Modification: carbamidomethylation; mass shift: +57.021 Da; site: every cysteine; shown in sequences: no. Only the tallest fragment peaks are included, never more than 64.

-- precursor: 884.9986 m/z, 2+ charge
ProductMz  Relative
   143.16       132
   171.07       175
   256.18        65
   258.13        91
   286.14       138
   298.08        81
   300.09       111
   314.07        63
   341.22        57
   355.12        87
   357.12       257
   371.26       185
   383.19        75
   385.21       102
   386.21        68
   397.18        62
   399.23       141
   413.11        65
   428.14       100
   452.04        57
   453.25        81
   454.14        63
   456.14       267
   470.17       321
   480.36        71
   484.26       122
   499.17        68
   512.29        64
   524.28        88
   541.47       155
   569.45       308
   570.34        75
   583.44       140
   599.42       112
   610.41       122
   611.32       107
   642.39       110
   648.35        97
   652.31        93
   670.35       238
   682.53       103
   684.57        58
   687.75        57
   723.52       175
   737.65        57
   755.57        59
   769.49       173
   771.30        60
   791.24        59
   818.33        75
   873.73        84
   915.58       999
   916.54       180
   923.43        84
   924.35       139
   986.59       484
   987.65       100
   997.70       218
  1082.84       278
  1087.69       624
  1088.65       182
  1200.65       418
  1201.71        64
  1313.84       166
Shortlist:
#1 AVVDALITAPGLMAEAVK	98%
Theoretical neutral mass: 1767.9805 Da
Precursor mass error: +1.2 ppm
Share of listed intensity explained: 50%
Backbone bonds with an ion: 9 of 17
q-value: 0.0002
Protein: Glutamine--fructose-6-phosphate aminotransferase [isomerizing] (glmS, A0AAX3WDS7)
Residues: 431-448
Taxon: Methylorubrum extorquens
Observed mass: 1767.983 Da
Order taken from the database: A1-V2, V3-D4, G11-L12, M13-K18
Peak assignments: a(2) 143.16; b(2) 171.07; b(4) 385.21; b(5) 456.14; a(6) 541.47; b(6) 569.45; b(6) isotope 570.34; y(6) 648.35; b(7) 682.53; a(8) 755.57; y(16)-H2O^2 791.24; y(8) 818.33; y(9) 915.58; y(9) isotope 916.54; y(10) 986.59; y(10) isotope 987.65; y(11) 1087.69; y(11) isotope 1088.65; y(12) 1200.65; y(12) isotope 1201.71; y(13) 1313.84

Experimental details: The sample material stems from Methylorubrum extorquens PA1. Sample conditions: strain: PA1; material: bacterial cells. Digestion was done with trypsin. Instrument: Orbitrap Fusion; fragmentation: HCD. The fragment scans are low resolution (about ±0.5 m/z).